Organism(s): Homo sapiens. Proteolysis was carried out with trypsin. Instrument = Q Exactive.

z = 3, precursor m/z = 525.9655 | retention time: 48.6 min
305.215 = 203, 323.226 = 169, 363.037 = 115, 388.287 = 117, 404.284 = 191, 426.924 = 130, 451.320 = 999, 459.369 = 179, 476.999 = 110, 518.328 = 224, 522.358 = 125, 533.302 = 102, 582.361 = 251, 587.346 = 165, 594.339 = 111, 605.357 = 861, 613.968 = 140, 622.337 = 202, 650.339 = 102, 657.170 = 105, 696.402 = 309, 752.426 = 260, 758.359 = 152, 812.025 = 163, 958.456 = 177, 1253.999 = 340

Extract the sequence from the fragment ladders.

Precursor: m/z 525.9655; charge: 3+; neutral mass: 1574.875 Da.

y series, reading in from the C-terminus, initial value water plus a proton (19.018):
y1 451.320: +432.302 = K(+304.21)
y2 582.361: +131.041 = M
y3 696.402: +114.041 = N
Gap between the last y ion and the whole peptide (MH+): 879.48 = residues left unassigned

Take a proton (1.007) as the start and read the b series from the N-terminus:
b1 404.284: +403.277 = V with the terminal +304.21
b2 518.328: +114.044 = N
b3 605.357: +87.029 = S
b4 752.426: +147.069 = F

Joining the ladders at b 752.426 and y 696.402: 128.06 = Q

The spectrum matches [TMTpro]-VNSFQNMK[TMTpro], whose calculated mass is 1574.874 Da.

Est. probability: 0.99
Annotated peaks: y1+ at 451.320 | b3+ at 605.357 | y3+ at 696.402 | b4+ at 752.426 | y2+ at 582.361 | b2+ at 518.328 | intact tag at 305.215 | b1+ at 404.284 | b3-H2O+ at 587.346